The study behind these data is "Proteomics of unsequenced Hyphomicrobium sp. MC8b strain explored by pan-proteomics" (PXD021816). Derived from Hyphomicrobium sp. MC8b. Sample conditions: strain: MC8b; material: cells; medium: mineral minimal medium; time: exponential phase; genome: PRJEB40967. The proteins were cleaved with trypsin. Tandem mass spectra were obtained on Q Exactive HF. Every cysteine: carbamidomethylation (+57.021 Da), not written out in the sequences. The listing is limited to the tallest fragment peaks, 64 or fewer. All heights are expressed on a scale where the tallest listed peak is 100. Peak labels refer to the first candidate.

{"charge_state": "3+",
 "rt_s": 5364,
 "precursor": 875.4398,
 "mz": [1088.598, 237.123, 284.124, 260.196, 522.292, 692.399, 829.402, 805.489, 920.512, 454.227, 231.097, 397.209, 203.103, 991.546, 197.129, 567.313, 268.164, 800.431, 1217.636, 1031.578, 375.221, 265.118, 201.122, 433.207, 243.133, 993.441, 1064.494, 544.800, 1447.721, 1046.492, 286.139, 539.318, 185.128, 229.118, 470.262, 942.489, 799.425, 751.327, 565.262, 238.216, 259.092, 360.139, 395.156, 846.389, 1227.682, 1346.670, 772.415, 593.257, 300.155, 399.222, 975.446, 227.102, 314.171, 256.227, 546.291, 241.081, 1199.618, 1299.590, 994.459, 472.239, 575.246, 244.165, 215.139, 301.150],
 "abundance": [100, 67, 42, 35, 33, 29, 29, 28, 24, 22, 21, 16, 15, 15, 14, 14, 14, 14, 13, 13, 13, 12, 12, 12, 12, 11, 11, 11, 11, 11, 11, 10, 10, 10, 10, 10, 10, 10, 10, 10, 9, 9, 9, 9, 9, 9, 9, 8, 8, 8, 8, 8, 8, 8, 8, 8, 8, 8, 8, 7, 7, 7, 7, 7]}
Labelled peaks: y10 = 1088.598; a2 = 237.123; internal-PAD = 284.124; y2 = 260.196; y4 = 522.292; y6 = 692.399; y7 = 805.489; y8 = 920.512; internal-PADLG = 454.227; internal-TE = 231.097; internal-PADL = 397.209; internal-TE-CO = 203.103; y9 = 991.546; internal-LT-H2O = 197.129; internal-PADLGI = 567.313; y11 = 1217.636; y3 = 375.221; b2 = 265.118; internal-DL-CO = 201.122; internal-GIFD = 433.207; internal-LE = 243.133; b10 = 993.441; b11 = 1064.494; y10(2+) = 544.800; y13 = 1447.721; b11-H2O = 1046.492; internal-DLG = 286.139; internal-AL = 185.128; internal-DL = 229.118; b8 = 751.327; a6 = 565.262; internal-EE = 259.092; internal-TEE = 360.139; b9-H2O = 846.389; y12 = 1346.670; b6 = 593.257; internal-ADL = 300.155; internal-DLGI = 399.222; b10-H2O = 975.446; internal-EP = 227.102; internal-ALE = 314.171; internal-EE-H2O = 241.081; y11-H2O = 1199.618; b6-H2O = 575.246; internal-LT = 215.139
First choice: TYGDGVSALEALTEEPADLGIFDIK
Assignment confidence: confident, 99%
Modifications: none | Error: +2.7 ppm | Explained intensity: 80% | Bond coverage: 16 of 24 | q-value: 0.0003 | Residues the ladder does not order: T1-Y2, G3-V6, S7-A8, L9-E10, G20-I21, I24-K25